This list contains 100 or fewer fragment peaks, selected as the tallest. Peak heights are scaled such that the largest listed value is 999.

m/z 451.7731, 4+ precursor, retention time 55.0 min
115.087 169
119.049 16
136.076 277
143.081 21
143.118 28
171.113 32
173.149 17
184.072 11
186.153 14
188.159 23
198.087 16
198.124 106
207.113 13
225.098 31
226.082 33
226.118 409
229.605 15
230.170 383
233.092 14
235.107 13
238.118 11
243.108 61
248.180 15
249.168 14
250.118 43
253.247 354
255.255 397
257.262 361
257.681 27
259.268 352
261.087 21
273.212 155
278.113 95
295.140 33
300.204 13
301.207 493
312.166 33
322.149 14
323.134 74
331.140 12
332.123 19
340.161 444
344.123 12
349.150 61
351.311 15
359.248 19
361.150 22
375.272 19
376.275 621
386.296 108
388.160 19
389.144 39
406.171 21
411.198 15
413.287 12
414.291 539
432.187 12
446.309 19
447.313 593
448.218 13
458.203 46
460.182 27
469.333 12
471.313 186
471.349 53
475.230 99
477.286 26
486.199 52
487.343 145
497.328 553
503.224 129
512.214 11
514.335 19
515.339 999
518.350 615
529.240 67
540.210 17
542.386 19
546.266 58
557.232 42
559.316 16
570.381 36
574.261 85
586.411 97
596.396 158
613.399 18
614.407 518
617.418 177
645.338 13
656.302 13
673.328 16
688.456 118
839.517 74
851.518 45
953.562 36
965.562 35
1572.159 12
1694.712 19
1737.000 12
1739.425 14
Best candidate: [TMT6plex]-ALTVPQNYAVAAK[TMT6plex], probability 99%
PTMs: a TMT 6/10/11-plex tag on the N-terminus and a TMT 6/10/11-plex tag on K13 | Chemical formula: C77[13C]8H140N18[15N]2O22 | Calculated monoisotopic mass: 1803.0660 Da | Explained intensity: 74% | Bonds covered: 11 of 12 | Residues the ladder does not order: P5-Q6
Fragment matches:
115.087	internal AA-CO
136.076	Y immonium
143.081	internal AA
143.118	internal AV-CO
171.113	internal AV
198.124	internal PQ-CO
207.113	internal YA-CO
226.118	internal PQ
230.170	tag ion
235.107	internal YA
243.108	internal QN
250.118	internal NY-CO
273.212	a1
278.113	internal NY
301.207	b1
340.161	internal PQN
349.150	internal NYA
359.248	y1-NH3
376.275	y1
386.296	a2
406.171	internal QNY
414.291	b2
447.313	y2
448.218	internal NYAV
487.343	a3
497.328	b3-H2O
503.224	internal PQNY
515.339	b3
518.350	y3
574.261	internal PQNYA
586.411	a4
596.396	b4-H2O
614.407	b4
617.418	y4
673.328	internal PQNYAV
688.456	y5
839.517	b6
851.518	y6
953.562	b7
965.562	y7

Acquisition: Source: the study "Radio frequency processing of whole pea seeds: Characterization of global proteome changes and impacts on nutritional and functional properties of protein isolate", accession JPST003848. Source organism: Lathyrus oleraceus subsp. oleraceus. Experimental condition: material: seed protein isolate. The proteins had been digested by trypsin. The mass spectrometer was Q Exactive.